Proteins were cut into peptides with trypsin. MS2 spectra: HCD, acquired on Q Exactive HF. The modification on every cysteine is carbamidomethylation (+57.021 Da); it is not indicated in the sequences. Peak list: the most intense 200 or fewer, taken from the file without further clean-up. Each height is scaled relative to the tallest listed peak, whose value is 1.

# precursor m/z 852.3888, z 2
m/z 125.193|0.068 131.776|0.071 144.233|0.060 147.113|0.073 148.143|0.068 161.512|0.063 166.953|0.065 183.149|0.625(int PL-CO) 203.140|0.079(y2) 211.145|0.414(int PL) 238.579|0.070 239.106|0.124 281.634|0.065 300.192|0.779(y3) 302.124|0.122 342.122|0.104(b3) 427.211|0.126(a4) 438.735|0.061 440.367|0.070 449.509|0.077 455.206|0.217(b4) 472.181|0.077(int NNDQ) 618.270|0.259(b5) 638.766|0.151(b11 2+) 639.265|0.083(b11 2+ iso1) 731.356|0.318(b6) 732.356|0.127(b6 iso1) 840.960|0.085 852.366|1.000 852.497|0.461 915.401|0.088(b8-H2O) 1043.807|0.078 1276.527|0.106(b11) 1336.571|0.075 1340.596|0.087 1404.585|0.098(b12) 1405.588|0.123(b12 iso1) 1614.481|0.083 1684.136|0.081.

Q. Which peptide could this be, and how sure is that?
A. M[Oxidation]GHIYISDNNDQPLA
Probability: 99%
Next best: nothing close

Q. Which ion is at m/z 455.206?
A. It is b4 at m/z 455.206: the first 4 residues (MGHI), charge 1+.

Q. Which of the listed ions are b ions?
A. b3, b4, b5, b6, b11 and b12.

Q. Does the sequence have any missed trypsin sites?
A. Zero.